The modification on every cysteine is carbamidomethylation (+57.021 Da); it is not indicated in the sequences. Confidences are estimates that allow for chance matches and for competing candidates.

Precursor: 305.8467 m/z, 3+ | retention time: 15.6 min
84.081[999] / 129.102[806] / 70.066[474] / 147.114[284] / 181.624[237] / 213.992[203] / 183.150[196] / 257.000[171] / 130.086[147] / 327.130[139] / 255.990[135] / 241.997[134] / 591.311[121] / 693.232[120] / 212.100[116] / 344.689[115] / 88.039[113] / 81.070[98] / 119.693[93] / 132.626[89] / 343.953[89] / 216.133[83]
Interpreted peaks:
m/z 147.114: y1 +K
m/z 181.624: y3(2+) +SK
m/z 591.311: y5 +ND
m/z 344.689: y6(2+) +P
m/z 129.102: y1-18
m/z 130.086: y1-17
m/z 327.130: internal PND
m/z 70.066: imm P
m/z 84.081: imm K-17
m/z 88.039: imm D
Top candidate: KVPNDSKK (very strong, 99%)
Modifications: none
Elemental formula: C39H70N12O13
Calculated monoisotopic mass: 914.5185 Da
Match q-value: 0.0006
From protein: PTS system mannose-specific EIIAB component (manL, A0A0H2ZLY8)
Residues whose order the peaks leave open: K1-V2, N4-D5, S6-K7

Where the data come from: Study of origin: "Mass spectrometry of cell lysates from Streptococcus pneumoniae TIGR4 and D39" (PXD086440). The study covers Streptococcus pneumoniae TIGR4 and Streptococcus pneumoniae D39. Enzymatic digestion was performed using trypsin. Instrument = Q Exactive HF.